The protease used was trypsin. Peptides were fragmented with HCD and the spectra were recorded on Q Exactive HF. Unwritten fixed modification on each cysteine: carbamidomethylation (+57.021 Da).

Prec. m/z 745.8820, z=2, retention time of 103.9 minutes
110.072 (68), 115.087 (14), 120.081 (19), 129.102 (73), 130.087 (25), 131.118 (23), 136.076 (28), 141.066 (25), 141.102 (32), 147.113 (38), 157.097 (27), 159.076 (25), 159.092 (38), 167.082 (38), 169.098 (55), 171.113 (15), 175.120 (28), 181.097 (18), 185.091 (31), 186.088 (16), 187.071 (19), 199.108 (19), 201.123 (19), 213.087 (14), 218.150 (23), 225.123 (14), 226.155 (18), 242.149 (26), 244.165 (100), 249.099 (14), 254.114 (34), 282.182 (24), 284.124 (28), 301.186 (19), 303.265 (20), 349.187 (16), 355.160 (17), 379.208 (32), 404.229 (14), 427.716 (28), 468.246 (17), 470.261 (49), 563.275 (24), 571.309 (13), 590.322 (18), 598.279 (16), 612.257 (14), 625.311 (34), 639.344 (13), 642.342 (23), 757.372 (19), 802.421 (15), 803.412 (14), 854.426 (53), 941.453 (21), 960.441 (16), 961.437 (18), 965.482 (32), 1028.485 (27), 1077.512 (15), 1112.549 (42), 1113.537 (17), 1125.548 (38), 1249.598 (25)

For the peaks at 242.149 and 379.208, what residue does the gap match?
Measured gap 137.059 versus residue mass 137.059: a match to histidine (H).

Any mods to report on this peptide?
The answer is no.

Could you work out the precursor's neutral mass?
Result 1489.749 Da; calc: (m/z − 1.00728) × 2.

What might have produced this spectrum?
1) IQHFYNVGQWAK [0.99]

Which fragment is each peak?
- y1-H2O, 129.10
- Imm-H, 110.07
- y9, 1112.55
- Imm-W, 159.09
- y1, 147.11
- y10^2, 625.31
- y8, 965.48
- b3, 379.21
- Imm-Y, 136.08
- b2, 242.15
- y1-NH3, 130.09
- y10, 1249.60
- y2, 218.15
- b8-H2O, 941.45
- Imm-F, 120.08
- y2-NH3, 201.12
- y7, 802.42
- y3, 404.23
- b2-NH3, 225.12

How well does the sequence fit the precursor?
We calculate m/z 745.8806, so the error is +1.9 ppm.

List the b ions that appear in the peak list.
b2 and b3.

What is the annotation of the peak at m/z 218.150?
The peak at m/z 218.150 is assigned to y2, which represents the last 2 residues (AK), charge 1+.

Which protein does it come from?
DOMON domain-containing protein FRRS1L (FRRS1L, Q9P0K9), residues 172 to 183.